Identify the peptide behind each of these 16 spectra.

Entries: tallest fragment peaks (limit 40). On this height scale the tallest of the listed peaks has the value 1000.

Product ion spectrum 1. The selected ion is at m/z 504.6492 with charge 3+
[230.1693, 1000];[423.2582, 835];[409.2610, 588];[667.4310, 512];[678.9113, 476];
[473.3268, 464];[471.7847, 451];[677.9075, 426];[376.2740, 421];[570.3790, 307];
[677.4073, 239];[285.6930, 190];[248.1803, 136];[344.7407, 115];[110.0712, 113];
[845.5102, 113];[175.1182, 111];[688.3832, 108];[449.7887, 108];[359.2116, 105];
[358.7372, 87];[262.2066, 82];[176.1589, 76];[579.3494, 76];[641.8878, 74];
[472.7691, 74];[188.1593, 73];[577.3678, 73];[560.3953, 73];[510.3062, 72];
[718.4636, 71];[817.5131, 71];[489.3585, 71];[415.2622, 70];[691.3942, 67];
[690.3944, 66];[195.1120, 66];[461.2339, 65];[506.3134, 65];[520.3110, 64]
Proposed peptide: (tmt)-EK(tmt)EPPPK(tmt)
Est. probability: 99%
Could also be: n/a
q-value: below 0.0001 | Protein: DNA ligase 1 (Lig1, P37913) | Protein positions: 30-36 | Taxon: Mus musculus | Measured neutral mass: 1510.926 Da | Order taken from the database: none
Peak labels: int PP 195.11; intact tag 230.17; y(3)^2+ 285.69; b(2)^2+ 358.74; b(1) 359.21; y(1) 376.27; b(3)^2+ 423.26; b(4)^2+ 471.78; y(2) 473.33; b(5)^2+ 520.31; y(3) 570.38; y(6)^2+ 577.37; y(4) 667.43; a(3) 817.51; b(3) 845.51

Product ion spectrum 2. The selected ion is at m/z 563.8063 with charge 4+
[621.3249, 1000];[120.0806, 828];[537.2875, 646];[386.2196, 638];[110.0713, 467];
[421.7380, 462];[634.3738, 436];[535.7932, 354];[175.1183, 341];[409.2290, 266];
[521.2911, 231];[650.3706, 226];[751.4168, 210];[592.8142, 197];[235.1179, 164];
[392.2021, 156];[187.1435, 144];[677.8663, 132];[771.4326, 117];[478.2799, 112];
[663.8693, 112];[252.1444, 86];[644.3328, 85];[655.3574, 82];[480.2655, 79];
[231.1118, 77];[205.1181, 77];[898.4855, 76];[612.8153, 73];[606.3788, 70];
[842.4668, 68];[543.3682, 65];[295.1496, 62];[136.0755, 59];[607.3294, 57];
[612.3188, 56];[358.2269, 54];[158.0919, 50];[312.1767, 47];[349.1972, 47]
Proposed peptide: (tmt)-GAYIHALDNGLFTLGAPHR
Est. probability: 99%
Could also be: n/a
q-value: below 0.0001 | Protein: Protein FRG1 (Frg1, P97376) | Protein positions: 67-85 | Taxon: Mus musculus | Measured neutral mass: 2251.196 Da | Order taken from the database: G1-A2
Peak labels: immonium H 110.07; immonium F 120.08; immonium Y 136.08; y(1)-17 158.09; y(1) 175.12; y(3)^2+ 205.12; int PH 235.12; y(2)-17 295.15; y(2) 312.18; b(2) 358.23; b(5)^2+ 386.22; y(3)-17 392.20; y(3) 409.23; b(6)^2+ 421.74; b(7)^2+ 478.28; y(4) 480.27; b(3) 521.29; b(8)^2+ 535.79; y(5) 537.29; b(9)^2+ 592.81; a(4) 606.38; b(10)-18^2+ 612.32; b(10)-17^2+ 612.82; b(10)^2+ 621.32; b(4) 634.37; y(6) 650.37; b(11)^2+ 677.87; y(7) 751.42; b(5) 771.43; b(6) 842.47; y(8) 898.49

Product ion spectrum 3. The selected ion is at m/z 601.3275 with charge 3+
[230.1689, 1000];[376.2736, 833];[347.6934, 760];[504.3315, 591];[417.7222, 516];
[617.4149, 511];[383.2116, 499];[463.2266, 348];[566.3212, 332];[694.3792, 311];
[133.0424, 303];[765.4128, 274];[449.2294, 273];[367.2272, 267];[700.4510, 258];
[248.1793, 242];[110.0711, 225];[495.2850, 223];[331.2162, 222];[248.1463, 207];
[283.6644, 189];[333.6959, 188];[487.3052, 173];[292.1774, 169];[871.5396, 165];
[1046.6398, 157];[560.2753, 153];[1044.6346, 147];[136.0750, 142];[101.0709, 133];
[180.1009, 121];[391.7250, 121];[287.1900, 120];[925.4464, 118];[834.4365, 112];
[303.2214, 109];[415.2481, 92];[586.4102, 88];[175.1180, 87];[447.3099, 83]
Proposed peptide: (tmt)-HQAQAC(cam)LM(ox)LQK(tmt)
Est. probability: 99%
Could also be: n/a
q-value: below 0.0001 | Protein: Myb-binding protein 1A (Mybbp1a, Q7TPV4) | Protein positions: 1023-1033 | Taxon: Mus musculus | Measured neutral mass: 1800.961 Da | Order taken from the database: L7-M8
Peak labels: immonium Q 101.07; immonium H 110.07; immonium C(cam) 133.04; intact tag 230.17; b(2)^2+ 248.15; b(3)^2+ 283.66; b(4)^2+ 347.69; b(1) 367.23; y(1) 376.27; b(5)^2+ 383.21; b(6)^2+ 463.23; y(2)-17 487.31; b(2) 495.29; y(2) 504.33; b(3) 566.32; y(3) 617.41; b(4) 694.38; y(4)-64 700.45; b(5) 765.41; b(6) 925.45

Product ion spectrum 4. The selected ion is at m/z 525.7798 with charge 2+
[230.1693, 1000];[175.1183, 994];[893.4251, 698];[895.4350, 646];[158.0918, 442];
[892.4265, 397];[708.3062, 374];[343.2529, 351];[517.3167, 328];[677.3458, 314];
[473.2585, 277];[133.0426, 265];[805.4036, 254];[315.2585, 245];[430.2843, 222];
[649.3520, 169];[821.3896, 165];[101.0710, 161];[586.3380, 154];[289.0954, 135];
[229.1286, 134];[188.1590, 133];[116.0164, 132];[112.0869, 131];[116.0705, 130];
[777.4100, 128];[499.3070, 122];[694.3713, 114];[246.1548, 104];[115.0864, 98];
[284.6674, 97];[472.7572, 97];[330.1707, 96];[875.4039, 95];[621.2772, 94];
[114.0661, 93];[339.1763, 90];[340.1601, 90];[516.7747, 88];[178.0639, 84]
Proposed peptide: (tmt)-LSSC(cam)QAR
Est. probability: 99%
Could also be: n/a
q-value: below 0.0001 | Protein: Poly(ADP-ribose) glycohydrolase (Parg, O88622) | Protein positions: 335-341 | Taxon: Mus musculus | Measured neutral mass: 1049.545 Da | Order taken from the database: none
Peak labels: immonium Q 101.07; immonium R-17 112.09; immonium C(cam) 133.04; y(1)-17 158.09; y(1) 175.12; y(2)-17 229.13; intact tag 230.17; y(2) 246.15; int C(cam)Q 289.10; a(1) 315.26; b(1) 343.25; b(2) 430.28; b(3)-18 499.31; prec-18^2+ 516.77; b(3) 517.32; y(5) 621.28; a(4) 649.35; b(4) 677.35; y(6) 708.31; a(5) 777.41; b(5) 805.40

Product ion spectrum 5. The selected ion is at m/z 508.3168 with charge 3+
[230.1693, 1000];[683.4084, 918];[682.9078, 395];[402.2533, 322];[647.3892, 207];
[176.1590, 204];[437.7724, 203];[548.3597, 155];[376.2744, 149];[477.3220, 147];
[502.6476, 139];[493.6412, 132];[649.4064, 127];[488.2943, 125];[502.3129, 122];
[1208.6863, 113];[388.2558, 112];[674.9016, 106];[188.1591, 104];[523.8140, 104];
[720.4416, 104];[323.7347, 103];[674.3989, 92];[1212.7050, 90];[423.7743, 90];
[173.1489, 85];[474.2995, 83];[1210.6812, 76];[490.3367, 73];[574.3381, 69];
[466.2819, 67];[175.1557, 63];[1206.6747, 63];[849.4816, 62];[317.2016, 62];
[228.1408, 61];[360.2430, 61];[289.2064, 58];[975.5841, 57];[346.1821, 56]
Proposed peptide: (tmt)-SK(tmt)EATATK(tmt)
Est. probability: 99%
Could also be: n/a
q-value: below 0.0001 | Protein: Mitochondrial import receptor subunit TOM34 (Tomm34, Q9CYG7) | Protein positions: 174-181 | Taxon: Mus musculus | Measured neutral mass: 1521.929 Da | Order taken from the database: none
Peak labels: intact tag 230.17; a(1) 289.21; b(1) 317.20; y(1) 376.27; b(3)^2+ 402.25; b(4)^2+ 437.77; y(2) 477.32; b(5)^2+ 488.29; prec-18^3+ 502.31; prec-18^3+ iso1 502.65; b(6)^2+ 523.81; y(3) 548.36; b(7)^2+ 574.34; y(4) 649.41; y(5) 720.44; y(6) 849.48; b(5) 975.58

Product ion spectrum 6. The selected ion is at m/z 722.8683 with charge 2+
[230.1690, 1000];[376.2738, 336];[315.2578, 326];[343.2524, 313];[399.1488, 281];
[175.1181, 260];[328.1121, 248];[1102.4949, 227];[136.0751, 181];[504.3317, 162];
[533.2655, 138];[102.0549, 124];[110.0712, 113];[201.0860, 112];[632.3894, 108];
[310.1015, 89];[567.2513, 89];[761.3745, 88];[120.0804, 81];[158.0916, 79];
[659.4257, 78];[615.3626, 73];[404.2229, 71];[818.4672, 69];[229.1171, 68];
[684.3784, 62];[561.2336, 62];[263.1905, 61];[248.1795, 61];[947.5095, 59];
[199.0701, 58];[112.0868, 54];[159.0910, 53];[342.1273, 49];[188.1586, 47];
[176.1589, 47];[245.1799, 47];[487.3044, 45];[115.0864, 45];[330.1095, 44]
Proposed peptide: (tmt)-IPEDLDETAGR
Est. probability: 90%
Could also be: n/a
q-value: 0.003 | Protein: MORC family CW-type zinc finger protein 3 (Morc3, F7BJB9) | Protein positions: 221-231 | Taxon: Mus musculus | Measured neutral mass: 1443.722 Da | Order taken from the database: P2-D4, L5-D6, T8-G10
Peak labels: immonium E 102.05; immonium R-17 112.09; y(1)-17 158.09; y(1) 175.12; intact tag 230.17; a(1) 315.26; int PED 342.13; b(1) 343.25; y(4) 404.22; y(5) 533.27; b(4) 684.38; y(7) 761.37; y(10) 1102.49

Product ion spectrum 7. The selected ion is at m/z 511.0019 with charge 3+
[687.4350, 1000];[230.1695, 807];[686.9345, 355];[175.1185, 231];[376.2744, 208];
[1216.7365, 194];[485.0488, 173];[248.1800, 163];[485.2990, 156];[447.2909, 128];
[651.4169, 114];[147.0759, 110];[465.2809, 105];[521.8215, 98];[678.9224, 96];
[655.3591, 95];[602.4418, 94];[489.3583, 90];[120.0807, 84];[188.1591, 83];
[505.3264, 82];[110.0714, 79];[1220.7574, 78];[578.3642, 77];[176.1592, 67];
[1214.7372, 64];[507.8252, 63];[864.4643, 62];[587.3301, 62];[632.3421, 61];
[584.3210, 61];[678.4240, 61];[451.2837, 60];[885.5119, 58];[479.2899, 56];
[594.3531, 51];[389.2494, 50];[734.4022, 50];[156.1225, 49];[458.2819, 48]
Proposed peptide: (tmt)-GGNNK(tmt)LIK(tmt)
Est. probability: 90%
Could also be: n/a
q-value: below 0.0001 | Measured neutral mass: 1529.984 Da | Order taken from the database: G1-K5
Peak labels: intact tag 230.17; y(1) 376.27; b(5)^2+ 465.28; y(2) 489.36; prec-17^3+ 505.33; b(6)^2+ 521.82; b(7)^2+ 578.36; y(3) 602.44

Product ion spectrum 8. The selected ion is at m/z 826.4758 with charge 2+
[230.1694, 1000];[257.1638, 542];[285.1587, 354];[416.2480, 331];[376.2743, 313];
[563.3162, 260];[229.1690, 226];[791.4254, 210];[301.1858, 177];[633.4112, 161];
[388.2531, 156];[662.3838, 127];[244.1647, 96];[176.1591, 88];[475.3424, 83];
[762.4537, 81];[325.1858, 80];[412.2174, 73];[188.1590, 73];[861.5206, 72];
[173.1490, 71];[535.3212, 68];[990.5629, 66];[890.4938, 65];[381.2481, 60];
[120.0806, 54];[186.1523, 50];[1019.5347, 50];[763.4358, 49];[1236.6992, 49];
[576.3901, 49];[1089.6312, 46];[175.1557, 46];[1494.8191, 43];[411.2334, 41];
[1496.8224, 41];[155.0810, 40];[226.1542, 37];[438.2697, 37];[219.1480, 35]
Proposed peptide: (tmt)-WFVEVEGTVK(tmt)
Est. probability: 99%
Could also be: n/a
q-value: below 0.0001 | Protein: Acetyl-CoA carboxylase 1 (Acaca, Q5SWU9) | Protein positions: 2250-2259 | Taxon: Mus musculus | Measured neutral mass: 1650.937 Da | Order taken from the database: none
Peak labels: immonium F 120.08; intact tag 230.17; y(1) 376.27; a(1) 388.25; b(1) 416.25; y(2) 475.34; a(2) 535.32; b(2) 563.32; y(3) 576.39; y(4) 633.41; b(3) 662.38; y(5) 762.45; a(4) 763.44; b(4) 791.43; y(6) 861.52; b(5) 890.49; y(7) 990.56; b(6) 1019.53; y(8) 1089.63; y(9) 1236.70

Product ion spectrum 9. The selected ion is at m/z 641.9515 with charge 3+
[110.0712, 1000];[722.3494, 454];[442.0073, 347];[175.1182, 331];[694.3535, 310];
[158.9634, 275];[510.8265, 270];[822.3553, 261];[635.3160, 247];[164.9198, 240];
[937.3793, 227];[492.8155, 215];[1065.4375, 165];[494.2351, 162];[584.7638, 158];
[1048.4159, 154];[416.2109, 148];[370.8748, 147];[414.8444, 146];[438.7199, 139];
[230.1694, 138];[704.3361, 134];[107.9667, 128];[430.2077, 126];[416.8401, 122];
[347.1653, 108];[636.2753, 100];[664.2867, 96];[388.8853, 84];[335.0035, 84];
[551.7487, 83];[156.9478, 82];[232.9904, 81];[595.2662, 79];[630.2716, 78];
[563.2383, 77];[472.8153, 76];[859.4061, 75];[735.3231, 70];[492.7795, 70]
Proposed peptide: (tmt)-SSSSGSHQDSATSEGDR
Est. probability: 99%
Could also be: n/a
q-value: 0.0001 | Protein: CDKN2A-interacting protein (Cdkn2aip, Q8BI72) | Protein positions: 187-203 | Taxon: Mus musculus | Measured neutral mass: 1922.833 Da | Order taken from the database: S1-G5, S13-E14, G15-D16
Peak labels: immonium H 110.07; y(1) 175.12; intact tag 230.17; y(3) 347.17; b(7)^2+ 430.21; b(8)^2+ 494.24; b(9)^2+ 551.75; y(5) 563.24; b(10)^2+ 595.27; b(5) 635.32; prec-17^3+ 636.28; y(6) 664.29; a(6) 694.35; b(6)-18 704.34; b(6) 722.35; y(7) 735.32; y(8) 822.36; b(7) 859.41; y(9) 937.38; y(10)-17 1048.42; y(10) 1065.44

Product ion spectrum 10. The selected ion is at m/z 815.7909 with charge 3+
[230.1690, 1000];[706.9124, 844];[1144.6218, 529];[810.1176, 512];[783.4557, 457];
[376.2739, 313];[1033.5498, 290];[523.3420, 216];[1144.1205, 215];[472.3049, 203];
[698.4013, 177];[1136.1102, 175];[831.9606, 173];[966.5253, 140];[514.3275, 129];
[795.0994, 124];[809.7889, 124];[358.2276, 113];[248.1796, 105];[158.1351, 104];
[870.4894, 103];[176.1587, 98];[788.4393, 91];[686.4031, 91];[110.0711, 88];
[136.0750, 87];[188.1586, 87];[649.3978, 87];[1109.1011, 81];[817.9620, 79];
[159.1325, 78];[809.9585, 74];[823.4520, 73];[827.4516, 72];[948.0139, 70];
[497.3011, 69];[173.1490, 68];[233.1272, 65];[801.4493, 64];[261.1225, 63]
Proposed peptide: (tmt)-QRPSEIK(tmt)DYSPYFK(tmt)
Est. probability: 99%
Could also be: n/a
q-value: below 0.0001 | Protein: Keratin, type I cytoskeletal 16 (KRT16, P08779) | Protein positions: 156-169 | Taxon: Homo sapiens | Measured neutral mass: 2444.351 Da | Order taken from the database: P3-E5, I6-K7
Peak labels: immonium Y 136.08; intact tag 230.17; int PY-28 233.13; int PY 261.12; b(1) 358.23; y(1) 376.27; b(2)-17 497.30; b(2) 514.33; y(2) 523.34; b(7)^2+ 649.40; y(3) 686.40; b(8)^2+ 706.91; y(4) 783.46; b(9)^2+ 788.44; y(9)-17^2+ 801.45; prec-18^3+ 809.79; y(9)^2+ 809.96; prec-17^3+ 810.12; b(10)-17^2+ 823.45; b(5) 827.45; b(10)^2+ 831.96; y(5) 870.49; y(12)^2+ 966.53; y(6) 1033.55

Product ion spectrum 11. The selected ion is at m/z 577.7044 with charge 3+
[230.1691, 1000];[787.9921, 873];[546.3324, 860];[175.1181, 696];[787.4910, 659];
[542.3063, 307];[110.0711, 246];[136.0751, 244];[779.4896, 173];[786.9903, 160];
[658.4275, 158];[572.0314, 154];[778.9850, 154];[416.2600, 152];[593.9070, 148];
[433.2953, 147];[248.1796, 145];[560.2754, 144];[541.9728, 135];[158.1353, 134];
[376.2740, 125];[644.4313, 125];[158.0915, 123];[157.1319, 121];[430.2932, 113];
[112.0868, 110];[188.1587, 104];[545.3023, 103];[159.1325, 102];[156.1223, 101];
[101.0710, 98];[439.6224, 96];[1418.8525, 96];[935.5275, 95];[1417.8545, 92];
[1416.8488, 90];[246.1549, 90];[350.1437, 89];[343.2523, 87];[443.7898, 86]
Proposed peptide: (tmt)-K(tmt)K(tmt)IEELQR
Est. probability: 90%
Could also be: n/a
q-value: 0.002 | Protein: Pre-mRNA-splicing factor CWC25 homolog (Cwc25, Q9DBF7) | Protein positions: 35-42 | Taxon: Mus musculus | Measured neutral mass: 1730.091 Da | Order taken from the database: K1-E4, L6-Q7
Peak labels: immonium Q 101.07; immonium R-17 112.09; y(1)-17 158.09; y(1) 175.12; intact tag 230.17; y(3) 416.26; y(4) 545.30; prec-17^3+ 572.03; b(4)^2+ 593.91; b(5)^2+ 658.43

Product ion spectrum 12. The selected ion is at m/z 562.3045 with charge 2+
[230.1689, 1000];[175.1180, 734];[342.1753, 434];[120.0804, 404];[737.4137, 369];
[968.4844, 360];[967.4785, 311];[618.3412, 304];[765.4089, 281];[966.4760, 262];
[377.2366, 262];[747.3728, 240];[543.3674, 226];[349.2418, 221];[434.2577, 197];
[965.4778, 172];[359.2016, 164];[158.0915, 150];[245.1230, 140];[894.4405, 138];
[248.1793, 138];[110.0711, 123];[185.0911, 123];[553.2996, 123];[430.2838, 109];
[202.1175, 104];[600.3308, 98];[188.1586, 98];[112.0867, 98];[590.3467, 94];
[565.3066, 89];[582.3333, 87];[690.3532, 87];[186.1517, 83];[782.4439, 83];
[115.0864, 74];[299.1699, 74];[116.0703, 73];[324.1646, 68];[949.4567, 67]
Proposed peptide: (tmt)-FGPSFPSR
Est. probability: 99%
Could also be: n/a
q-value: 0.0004 | Protein: Bromodomain adjacent to zinc finger domain protein 1A (Baz1a, O88379) | Protein positions: 1279-1286 | Taxon: Mus musculus | Measured neutral mass: 1122.594 Da | Order taken from the database: P3-S4, P6-S7
Peak labels: immonium R-17 112.09; immonium F 120.08; y(1)-17 158.09; y(1) 175.12; int PS 185.09; intact tag 230.17; y(2)-17 245.12; y(3)-17 342.18; a(1) 349.24; y(3) 359.20; b(1) 377.24; b(2) 434.26; prec-18^2+ 553.30; a(4) 590.35; b(4)-18 600.33; b(4) 618.34; y(6) 690.35; a(5) 737.41; y(7) 747.37; b(5) 765.41

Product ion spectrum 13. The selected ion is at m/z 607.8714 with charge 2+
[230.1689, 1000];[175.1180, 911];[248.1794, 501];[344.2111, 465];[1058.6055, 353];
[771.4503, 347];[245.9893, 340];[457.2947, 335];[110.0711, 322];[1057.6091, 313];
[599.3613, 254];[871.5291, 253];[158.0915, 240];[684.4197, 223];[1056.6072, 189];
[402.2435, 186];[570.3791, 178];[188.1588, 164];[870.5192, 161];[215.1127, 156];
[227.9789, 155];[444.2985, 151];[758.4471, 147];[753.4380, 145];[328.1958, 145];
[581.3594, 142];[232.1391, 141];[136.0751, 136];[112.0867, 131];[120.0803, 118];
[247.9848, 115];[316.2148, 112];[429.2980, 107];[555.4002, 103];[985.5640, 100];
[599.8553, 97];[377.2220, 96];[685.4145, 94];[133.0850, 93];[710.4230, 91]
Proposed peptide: (tmt)-NLLNSVIGR
Est. probability: 99%
Could also be: n/a
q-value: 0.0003 | Measured neutral mass: 1213.728 Da | Order taken from the database: none
Peak labels: immonium R-17 112.09; y(1)-17 158.09; y(1) 175.12; y(2)-17 215.11; intact tag 230.17; y(2) 232.14; a(1) 316.21; y(3)-17 328.20; b(1) 344.21; a(2) 429.30; b(2) 457.29; b(3) 570.38; prec-17^2+ 599.36; b(4) 684.42; b(5)-18 753.44; y(7) 758.45; b(5) 771.45; b(6) 870.52; y(8) 871.53

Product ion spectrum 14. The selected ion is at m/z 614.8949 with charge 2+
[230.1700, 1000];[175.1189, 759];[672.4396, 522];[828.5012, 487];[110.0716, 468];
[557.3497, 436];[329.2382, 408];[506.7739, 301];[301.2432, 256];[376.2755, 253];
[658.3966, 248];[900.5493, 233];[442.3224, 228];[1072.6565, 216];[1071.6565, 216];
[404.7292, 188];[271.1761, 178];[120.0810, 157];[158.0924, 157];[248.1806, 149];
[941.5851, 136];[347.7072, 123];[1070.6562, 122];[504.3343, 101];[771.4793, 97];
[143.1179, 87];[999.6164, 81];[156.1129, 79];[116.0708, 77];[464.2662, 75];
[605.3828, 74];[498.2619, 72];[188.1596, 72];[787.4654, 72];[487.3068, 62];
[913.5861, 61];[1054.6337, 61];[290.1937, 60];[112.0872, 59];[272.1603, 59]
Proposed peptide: (tmt)-VLDTLGLLR
Est. probability: 99%
Could also be: n/a
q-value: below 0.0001 | Protein: Solute carrier family 4 (anion exchanger), member 1, adaptor protein (Slc4a1ap, E9PX68) | Protein positions: 383-391 | Taxon: Mus musculus | Measured neutral mass: 1227.775 Da | Order taken from the database: none
Peak labels: immonium R-17 112.09; y(1)-17 158.09; y(1) 175.12; intact tag 230.17; y(2)-17 271.18; int TLG 272.16; a(1) 301.24; b(1) 329.24; b(2) 442.32; b(3) 557.35; b(4) 658.40; y(6) 672.44; b(5) 771.48; y(7) 787.47; b(6) 828.50; y(8) 900.55; a(7) 913.59; b(7) 941.59

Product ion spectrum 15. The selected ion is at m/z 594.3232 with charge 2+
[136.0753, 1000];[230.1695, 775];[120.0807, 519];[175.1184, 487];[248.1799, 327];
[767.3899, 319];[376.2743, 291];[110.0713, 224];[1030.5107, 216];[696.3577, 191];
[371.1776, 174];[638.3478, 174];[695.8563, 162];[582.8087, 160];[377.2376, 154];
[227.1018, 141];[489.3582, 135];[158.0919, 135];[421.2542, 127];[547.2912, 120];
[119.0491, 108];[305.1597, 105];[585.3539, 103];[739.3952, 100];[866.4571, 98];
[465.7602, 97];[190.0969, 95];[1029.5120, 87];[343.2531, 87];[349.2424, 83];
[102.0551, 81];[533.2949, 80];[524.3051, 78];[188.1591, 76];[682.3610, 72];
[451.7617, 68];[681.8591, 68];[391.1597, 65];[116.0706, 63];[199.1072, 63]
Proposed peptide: (tmt)-FFNEVFR
Est. probability: 99%
Could also be: n/a
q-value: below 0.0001 | Protein: Carnitine O-palmitoyltransferase 2, mitochondrial (Cpt2, P52825) | Protein positions: 383-389 | Taxon: Mus musculus | Measured neutral mass: 1186.632 Da | Order taken from the database: none
Peak labels: immonium E 102.06; immonium F 120.08; y(1)-17 158.09; y(1) 175.12; intact tag 230.17; y(2)-17 305.16; a(1) 349.24; b(1) 377.24; int FNE 391.16; y(3) 421.25; b(2) 524.31; b(3) 638.35; a(4) 739.40; b(4) 767.39; b(5) 866.46

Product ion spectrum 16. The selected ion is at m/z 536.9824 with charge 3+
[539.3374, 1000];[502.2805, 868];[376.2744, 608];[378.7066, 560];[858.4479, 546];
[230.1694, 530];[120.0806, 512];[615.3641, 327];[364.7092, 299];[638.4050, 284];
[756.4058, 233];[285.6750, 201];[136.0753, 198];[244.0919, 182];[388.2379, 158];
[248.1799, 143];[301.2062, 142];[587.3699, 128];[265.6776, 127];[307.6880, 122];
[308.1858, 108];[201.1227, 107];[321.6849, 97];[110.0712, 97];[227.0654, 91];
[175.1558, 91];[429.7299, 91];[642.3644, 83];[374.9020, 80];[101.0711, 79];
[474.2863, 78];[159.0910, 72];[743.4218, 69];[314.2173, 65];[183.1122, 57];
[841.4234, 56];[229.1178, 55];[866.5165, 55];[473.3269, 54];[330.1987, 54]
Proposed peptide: (tmt)-ASNLQDLVYK(tmt)
Est. probability: 99%
Could also be: n/a
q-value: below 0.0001 | Protein: Structural maintenance of chromosomes protein 2 (Smc2, Q8CG48) | Protein positions: 59-68 | Taxon: Mus musculus | Measured neutral mass: 1607.925 Da | Order taken from the database: none
Peak labels: immonium Q 101.07; immonium Y 136.08; int DL-28 201.12; int DL 229.12; intact tag 230.17; int QD 244.09; b(1) 301.21; y(1) 376.27; b(2) 388.24; a(3) 474.29; b(3) 502.28; y(2) 539.34; a(4) 587.37; b(4) 615.36; y(3) 638.41; b(5) 743.42; b(6)-17 841.42; b(6) 858.45; y(5) 866.52

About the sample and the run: The sample is from Mus musculus. Sample conditions: material: CD4+ T cell blasts; extract: streptavidin affinity purification; mixed: p110δ-AviTag vs control pull-down, unstimulated vs TCR-stimulated. Proteins were proteolysed with trypsin. Spectra were acquired by HCD fragmentation; the instrument was Q Exactive Plus.